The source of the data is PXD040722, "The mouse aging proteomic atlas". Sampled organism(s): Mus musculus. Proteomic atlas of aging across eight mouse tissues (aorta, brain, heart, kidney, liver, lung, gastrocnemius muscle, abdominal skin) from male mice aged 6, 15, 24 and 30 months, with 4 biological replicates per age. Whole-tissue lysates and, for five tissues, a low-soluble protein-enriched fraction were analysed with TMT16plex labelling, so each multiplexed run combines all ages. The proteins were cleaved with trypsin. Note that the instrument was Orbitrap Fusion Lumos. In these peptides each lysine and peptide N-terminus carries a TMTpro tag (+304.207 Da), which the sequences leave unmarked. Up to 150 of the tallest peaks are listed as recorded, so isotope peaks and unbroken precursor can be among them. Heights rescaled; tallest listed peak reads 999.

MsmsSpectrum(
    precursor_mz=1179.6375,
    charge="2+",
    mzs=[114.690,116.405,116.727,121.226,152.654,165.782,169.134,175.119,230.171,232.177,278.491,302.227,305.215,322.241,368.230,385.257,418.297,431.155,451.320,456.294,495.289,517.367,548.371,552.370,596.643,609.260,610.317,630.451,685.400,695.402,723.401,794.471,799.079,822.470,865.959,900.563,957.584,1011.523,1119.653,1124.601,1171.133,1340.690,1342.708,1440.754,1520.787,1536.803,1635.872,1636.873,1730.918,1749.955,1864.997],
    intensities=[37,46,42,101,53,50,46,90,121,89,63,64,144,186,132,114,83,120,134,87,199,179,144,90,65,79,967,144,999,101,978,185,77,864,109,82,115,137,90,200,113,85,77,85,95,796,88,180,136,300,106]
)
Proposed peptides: {"W[Trp->Kynurenin]DLVPVSELGGPDGATAPIR": "probable"}
Modifications: oxidation to kynurenine on W1; Formula: C99[13C]7H169N25[15N]2O33; Theoretical neutral mass: 2357.2552 Da; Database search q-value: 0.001; Taxon: Mus musculus; Observed mass: 2357.260 Da
Fragment annotation: 175.12 y1, 305.22 cleaved tag, 368.23 y3-NH3, 385.26 y3, 456.29 y4, 495.29 b1, 610.32 b2, 685.40 y7, 695.40 a3, 723.40 b3, 794.47 a4, 822.47 b4, 1011.52 y11, 1124.60 y12, 1171.13 prec-NH3++, 1340.69 y14, 1536.80 y16, 1635.87 y17